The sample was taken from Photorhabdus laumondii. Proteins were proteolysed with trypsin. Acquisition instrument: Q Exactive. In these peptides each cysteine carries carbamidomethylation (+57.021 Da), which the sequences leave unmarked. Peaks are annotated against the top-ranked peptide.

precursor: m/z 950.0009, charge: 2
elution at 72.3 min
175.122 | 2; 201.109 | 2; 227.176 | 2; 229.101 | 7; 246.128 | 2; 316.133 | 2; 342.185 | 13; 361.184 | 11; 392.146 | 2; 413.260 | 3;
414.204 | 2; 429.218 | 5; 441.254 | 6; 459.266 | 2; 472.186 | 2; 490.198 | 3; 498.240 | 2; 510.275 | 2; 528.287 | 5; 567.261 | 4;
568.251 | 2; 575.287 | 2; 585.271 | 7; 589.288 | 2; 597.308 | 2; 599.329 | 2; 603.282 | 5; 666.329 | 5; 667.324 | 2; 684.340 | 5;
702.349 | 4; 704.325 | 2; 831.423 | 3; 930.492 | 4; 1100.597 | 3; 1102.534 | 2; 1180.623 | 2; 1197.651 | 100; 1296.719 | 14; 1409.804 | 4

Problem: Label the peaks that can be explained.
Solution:
175.12: y1
201.11: int PM-CO
229.10: int PM
316.13: int SPM
342.19: int PML
361.18: y3
429.22: int SPML
441.25: int PMLV
472.19: b5-H2O
490.20: b5
575.29: a6
585.27: b6-H2O
599.33: y11++
603.28: b6
684.34: b7-H2O
702.35: b7
831.42: y7
930.49: y8
1100.60: y10
1180.62: y11-NH3
1197.65: y11
1296.72: y12
1409.80: y13

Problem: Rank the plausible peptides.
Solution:
1) SSSPMLVPGLVLELDGER (confidence 99%)

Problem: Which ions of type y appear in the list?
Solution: y1, y3, y7, y8, y10, y11, y12 and y13.

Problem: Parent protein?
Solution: Type VI secretion system tip protein VgrG (vgrG, A0A6L9JYA8), residues 235 to 252.

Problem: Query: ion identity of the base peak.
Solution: mz=1197.651; ion=y11; description=the last 11 residues (PGLVLELDGER), charge 1+